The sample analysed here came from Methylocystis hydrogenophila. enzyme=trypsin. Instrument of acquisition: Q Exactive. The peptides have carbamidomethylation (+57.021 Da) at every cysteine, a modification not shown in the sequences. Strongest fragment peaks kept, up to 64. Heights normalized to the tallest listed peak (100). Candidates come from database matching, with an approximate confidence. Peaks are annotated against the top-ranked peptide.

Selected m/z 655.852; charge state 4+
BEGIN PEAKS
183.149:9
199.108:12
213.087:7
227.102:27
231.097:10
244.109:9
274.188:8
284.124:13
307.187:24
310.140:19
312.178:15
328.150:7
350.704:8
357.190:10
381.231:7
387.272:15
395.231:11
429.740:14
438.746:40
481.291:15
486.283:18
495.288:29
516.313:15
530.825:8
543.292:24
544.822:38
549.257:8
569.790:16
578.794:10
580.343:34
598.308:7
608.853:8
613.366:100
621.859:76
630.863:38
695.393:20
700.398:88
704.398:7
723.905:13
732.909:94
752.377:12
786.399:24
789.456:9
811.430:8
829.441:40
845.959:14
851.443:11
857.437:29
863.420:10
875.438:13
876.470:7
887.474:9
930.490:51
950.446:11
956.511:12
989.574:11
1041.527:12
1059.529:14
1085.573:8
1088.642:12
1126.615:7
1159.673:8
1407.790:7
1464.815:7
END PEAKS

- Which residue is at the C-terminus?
  Arginine (R)

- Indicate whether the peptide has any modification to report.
  No modification to report.

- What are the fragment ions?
  y2 274.188; y3 387.272; y4 516.313; y5 613.366; y5^2 307.187; y6 700.398; y6^2 350.704; y7 829.441; y8 930.490; y9 1059.529; y10^2 578.794; b6 789.456; b6^2 395.231; b7^2 438.746; b8 989.574; b8^2 495.288; b9 1088.642; b9^2 544.822; b10 1159.673; b10^2 580.343; b11^2 630.863; b12 1407.790; b12^2 704.398; b13 1464.815; b13^2 732.909; b15^2 845.959; y7-H2O 811.430; y10-H2O^2 569.790; y11-H2O^2 598.308; b7-H2O^2 429.740; b8-H2O^2 486.283; b11-H2O^2 621.859; b12-H2O^2 695.393; b13-H2O^2 723.905; b16-H2O^2 887.474; internal PE-CO 199.108; internal ET-H2O 213.087; internal PE 227.102; internal ET 231.097; internal GPE 284.124; internal PET-H2O 310.140; internal PET 328.150

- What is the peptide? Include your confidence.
  1. WVRPLHSIVATFGPETESPEIVR	confident